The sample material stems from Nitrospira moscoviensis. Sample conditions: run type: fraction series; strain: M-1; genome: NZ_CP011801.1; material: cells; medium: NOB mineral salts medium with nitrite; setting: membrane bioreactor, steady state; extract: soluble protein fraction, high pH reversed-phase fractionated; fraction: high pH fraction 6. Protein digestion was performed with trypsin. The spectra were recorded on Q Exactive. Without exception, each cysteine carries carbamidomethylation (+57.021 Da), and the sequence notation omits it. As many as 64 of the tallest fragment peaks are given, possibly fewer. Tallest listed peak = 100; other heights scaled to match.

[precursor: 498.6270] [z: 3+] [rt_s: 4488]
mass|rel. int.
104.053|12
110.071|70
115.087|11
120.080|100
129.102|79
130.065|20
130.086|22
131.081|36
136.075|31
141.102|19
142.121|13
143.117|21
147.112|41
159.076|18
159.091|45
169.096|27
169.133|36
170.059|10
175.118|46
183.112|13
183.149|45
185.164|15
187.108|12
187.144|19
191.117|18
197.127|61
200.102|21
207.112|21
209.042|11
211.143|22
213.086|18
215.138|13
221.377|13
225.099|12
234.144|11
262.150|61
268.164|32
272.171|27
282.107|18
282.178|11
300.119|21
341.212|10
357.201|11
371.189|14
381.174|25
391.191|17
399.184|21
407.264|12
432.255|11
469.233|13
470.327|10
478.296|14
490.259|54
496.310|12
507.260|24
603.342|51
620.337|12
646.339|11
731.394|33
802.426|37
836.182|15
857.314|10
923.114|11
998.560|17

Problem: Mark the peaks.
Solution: y(1) = 175.118; a(2) = 187.144; b(2)-H2O = 197.127; b(2) = 215.138; y(2) = 262.150; b(3)-H2O = 268.164; internal APL = 282.178; y(6)-H2O(2+) = 357.201; y(3) = 391.191; internal PLPV = 407.264; b(5)-H2O = 478.296; y(4) = 490.259; b(5) = 496.310; y(5) = 603.342; y(6) = 731.394; y(9) = 998.560

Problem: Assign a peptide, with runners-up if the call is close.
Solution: ITAPLPVAQLVESR
Confidence: very strong

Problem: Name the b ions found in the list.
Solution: b2 and b5.